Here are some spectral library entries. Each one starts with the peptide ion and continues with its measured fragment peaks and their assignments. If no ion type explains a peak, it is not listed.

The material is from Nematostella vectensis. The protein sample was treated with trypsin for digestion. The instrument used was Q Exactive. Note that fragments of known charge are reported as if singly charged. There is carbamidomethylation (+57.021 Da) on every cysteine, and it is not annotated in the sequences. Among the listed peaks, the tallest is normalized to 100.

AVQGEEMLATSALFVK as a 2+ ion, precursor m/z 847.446
120.08  31 = imm F
129.10  30 = y1-H2O
130.09  17 = y1-NH3
143.12  61 = a2
147.11  28 = y1
157.13  51 = internal-LA-CO
158.09  4 = internal-QG-CO
171.11  46 = b2
185.13  23 = internal-LA
186.09  15 = internal-QG
228.13  18 = internal-VQ
246.18  24 = y2
299.17  30 = b3
315.13  26 = internal-QGE
356.19  24 = b4
393.25  38 = y3
444.17  11 = internal-QGEE
503.22  5 = internal-EEML
506.34  16 = y4
577.37  14 = y5
614.28  4 = b6
664.40  32 = y6
745.32  9 = b7
765.45  58 = y7
836.49  100 = y8
949.57  74 = y9
1080.61  56 = y10
1209.65  58 = y11
1338.70  12 = y12
1395.72  88 = y13
1505.77  84 = y14-H2O
1693.89  57 = precursor
Probability correct: 99%

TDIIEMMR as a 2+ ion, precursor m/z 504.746
74.06  13 = a1
84.04  2 = imm E-H2O
86.10  100 = imm L/I
88.04  2 = imm D
102.06  1 = imm E
104.05  2 = imm M
175.12  14 = y1
189.09  21 = a2
199.18  11 = internal-II-CO
217.08  41 = b2
227.18  4 = internal-II
289.13  5 = y2-NH3
302.17  5 = a3
306.16  3 = y2
330.17  15 = b3
340.17  1 = y5^2
420.17  2 = y3-NH3
437.20  15 = y3
566.24  48 = y4
679.33  57 = y5
792.41  25 = y6
907.44  5 = y7
Probability correct: 99%

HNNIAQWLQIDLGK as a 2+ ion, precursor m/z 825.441
129.10  26 = y1-H2O
130.09  10 = y1-NH3
147.11  16 = y1
159.09  11 = imm W
186.12  8 = y2-H2O
200.14  2 = internal-NI-CO
201.12  3 = internal-ID-CO
204.13  39 = y2
224.11  4 = a2
228.13  2 = internal-NI
229.09  11 = internal-NN
229.12  4 = internal-ID
234.10  3 = b2-H2O
235.08  11 = b2-NH3
242.15  7 = internal-LQ
252.11  48 = b2
300.17  3 = internal-WL
317.22  39 = y3
342.18  5 = internal-NNI
348.14  20 = b3-H2O
349.12  1 = b3-NH3
357.18  7 = internal-QID
366.15  18 = b3
428.23  6 = internal-QWL
432.25  36 = y4
432.71  3 = b7^2
451.24  11 = a4
470.26  6 = internal-LQID
479.24  29 = b4
522.28  2 = a5
533.25  4 = b5-NH3
545.33  22 = y5
550.27  19 = b5
656.36  10 = y6-NH3
661.31  4 = b6-NH3
673.39  14 = y6
678.33  25 = b6
786.47  16 = y7
816.44  4 = precursor-H2O^2
836.42  4 = a7
847.39  9 = b7-NH3
864.41  26 = b7
949.50  3 = a8
960.47  5 = b8-NH3
972.55  18 = y8
977.49  24 = b8
1083.58  8 = y9-NH3
1088.52  2 = b9-NH3
1100.61  9 = y9
1105.55  20 = b9
1171.65  31 = y10
1201.62  2 = b10-NH3
1218.65  4 = b10
1284.73  9 = y11
1316.63  1 = b11-NH3
1333.67  21 = b11
1398.78  9 = y12
1446.74  3 = b12
1503.76  3 = b13
1512.82  12 = y13
1649.87  100 = precursor
Probability correct: 99%

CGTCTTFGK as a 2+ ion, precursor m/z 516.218
74.06  31 = imm T
84.08  54 = imm K-NH3
120.08  15 = imm F
129.10  86 = y1-H2O
130.09  27 = y1-NH3
133.04  100 = a1
147.11  56 = y1
186.12  17 = y2-H2O
187.11  5 = y2-NH3
190.06  21 = a2
204.13  80 = y2
218.06  42 = b2
301.10  6 = b3-H2O
319.11  36 = b3
351.20  53 = y3
427.20  5 = y8-H2O^2
452.25  22 = y4
553.30  31 = y5
713.33  53 = y6
814.38  30 = y7
871.40  25 = y8
Probability correct: 99%